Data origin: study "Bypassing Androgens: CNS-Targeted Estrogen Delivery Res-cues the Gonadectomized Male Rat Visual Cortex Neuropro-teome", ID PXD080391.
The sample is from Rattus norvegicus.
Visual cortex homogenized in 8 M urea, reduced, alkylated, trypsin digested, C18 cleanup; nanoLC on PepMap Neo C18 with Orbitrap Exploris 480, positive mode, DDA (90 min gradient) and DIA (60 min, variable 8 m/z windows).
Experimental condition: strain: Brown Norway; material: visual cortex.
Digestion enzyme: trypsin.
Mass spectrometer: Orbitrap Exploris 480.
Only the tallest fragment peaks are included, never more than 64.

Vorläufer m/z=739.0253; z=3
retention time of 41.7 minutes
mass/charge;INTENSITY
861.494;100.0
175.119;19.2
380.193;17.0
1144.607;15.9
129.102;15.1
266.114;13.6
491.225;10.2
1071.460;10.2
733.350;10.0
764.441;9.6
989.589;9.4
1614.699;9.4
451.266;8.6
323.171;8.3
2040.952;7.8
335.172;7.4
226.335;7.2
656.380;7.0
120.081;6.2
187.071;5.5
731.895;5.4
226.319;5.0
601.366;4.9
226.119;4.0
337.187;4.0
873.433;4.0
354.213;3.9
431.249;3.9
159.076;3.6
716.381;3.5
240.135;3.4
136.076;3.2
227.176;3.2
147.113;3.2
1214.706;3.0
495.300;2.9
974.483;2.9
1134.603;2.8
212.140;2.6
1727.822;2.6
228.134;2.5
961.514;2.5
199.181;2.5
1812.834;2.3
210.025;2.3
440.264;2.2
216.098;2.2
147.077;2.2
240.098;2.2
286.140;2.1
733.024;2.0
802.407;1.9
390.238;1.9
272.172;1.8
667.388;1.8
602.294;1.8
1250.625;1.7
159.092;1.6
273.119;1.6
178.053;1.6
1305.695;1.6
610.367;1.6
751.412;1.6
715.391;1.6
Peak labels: 175.119 y(1)+ +R, 601.366 y(5)+, 1144.607 y(10)+, 1071.460 b(9)+, 1614.699 b(14)+, 1812.834 b(16)+ +VV, 2040.952 b(18)+ +LD, 273.119 y(2)-NH3+, 1727.822 y(15)-NH3+, 733.024 p-H2O+++, 733.350 p-NH3+++, 159.092 immonium W
Interpretation: RGEQQGWNDNRGTDVVLDR
Probability: 90%
PTMs: none
Chemical formula: C90H143N33O33
Calculated mass: 2214.0526 Da
Matched intensity: 21%
Backbone bonds with an ion: 4 of 18
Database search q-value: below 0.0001
Protein match: Intracellular hyaluronan-binding protein 4 (Habp4, A1L1K8)
Location: 123-141
Order not fixed by the main ion series: R1-D9, N10-D14, L17-D18